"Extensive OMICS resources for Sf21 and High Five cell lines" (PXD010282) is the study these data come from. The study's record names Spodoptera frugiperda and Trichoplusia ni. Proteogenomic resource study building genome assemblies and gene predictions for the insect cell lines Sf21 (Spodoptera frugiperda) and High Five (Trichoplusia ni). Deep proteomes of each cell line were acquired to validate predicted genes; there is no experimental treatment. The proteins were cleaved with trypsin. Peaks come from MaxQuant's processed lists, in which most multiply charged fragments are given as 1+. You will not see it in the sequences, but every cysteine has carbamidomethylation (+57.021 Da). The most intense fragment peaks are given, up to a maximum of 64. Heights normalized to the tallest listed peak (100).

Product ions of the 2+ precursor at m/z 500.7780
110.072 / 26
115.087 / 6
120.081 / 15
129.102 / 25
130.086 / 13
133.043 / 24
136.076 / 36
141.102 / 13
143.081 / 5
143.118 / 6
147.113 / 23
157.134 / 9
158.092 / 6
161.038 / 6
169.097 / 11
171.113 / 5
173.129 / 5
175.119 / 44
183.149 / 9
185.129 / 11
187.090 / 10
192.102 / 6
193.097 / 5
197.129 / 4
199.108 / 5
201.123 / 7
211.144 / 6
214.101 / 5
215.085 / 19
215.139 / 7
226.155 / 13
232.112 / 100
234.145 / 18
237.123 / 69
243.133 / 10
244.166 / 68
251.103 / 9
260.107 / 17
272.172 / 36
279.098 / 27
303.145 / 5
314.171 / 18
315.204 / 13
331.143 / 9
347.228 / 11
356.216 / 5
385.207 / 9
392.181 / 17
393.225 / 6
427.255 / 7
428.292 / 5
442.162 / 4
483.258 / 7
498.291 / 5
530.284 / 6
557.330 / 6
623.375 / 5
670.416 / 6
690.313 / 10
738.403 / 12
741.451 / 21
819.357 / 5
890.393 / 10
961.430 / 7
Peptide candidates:
1. CVALELAPK	99%
PTMs: only the fixed ones; Calculated monoisotopic mass: 999.5423 Da; Matched intensity: 40%; Backbone bonds with an ion: 7 of 8; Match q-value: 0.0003; Precursor neutral mass: 999.541 Da
Peak identities: y1-18 129.102, y1-17 130.086, a1 133.043, y1 147.113, y2-18 226.155, a2 232.112, y2 244.166, b2 260.107, a3 303.145, int. ALE 314.171, y3 315.204, b3 331.143, int. LEL 356.216, int. ALEL 427.255, y4 428.292, y5 557.330, y6 670.416, y7 741.451